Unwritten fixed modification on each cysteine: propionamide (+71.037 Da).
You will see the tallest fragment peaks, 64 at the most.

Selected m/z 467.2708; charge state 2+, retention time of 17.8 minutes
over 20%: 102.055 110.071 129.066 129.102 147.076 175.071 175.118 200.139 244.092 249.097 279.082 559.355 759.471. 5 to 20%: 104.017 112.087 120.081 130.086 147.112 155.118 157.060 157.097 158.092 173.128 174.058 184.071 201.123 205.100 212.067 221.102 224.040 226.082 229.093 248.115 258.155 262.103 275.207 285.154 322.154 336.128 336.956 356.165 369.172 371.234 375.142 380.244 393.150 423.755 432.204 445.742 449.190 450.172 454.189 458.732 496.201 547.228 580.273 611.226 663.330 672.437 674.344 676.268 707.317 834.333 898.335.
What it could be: {"SSSLGNLKK": "99%"}
Modifications: none | Calculated monoisotopic mass: 932.5291 Da | Error: -2.2 ppm | Cleavages seen: 7 of 8 | Species: Mus musculus | Precursor neutral mass: 932.527 Da
Annotated peaks:
y1	147.112
y2	275.207
y5	559.355
y6	672.437
y7	759.471
y7^2	380.244
y8^2	423.755
b2	175.071
b3	262.103
b5	432.204
y1-H2O	129.102
y1-NH3	130.086
y7-H2O^2	371.234
b2-H2O	157.060
b3-H2O	244.092
a2	147.076
internal LGN	285.154

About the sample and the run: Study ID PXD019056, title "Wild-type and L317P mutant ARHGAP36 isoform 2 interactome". The sample analysed here came from Mus musculus. The sample: strain: NIH-3T3; material: fibroblast cells; treatment: retroviral transduction of ARHGAP36-LAP; time: 24 hours after transduction; medium: DMEM with 10% calf serum; extract: LAP tandem affinity purification (anti-GFP and S-protein beads), on-bead digest. Proteolysis was carried out with trypsin.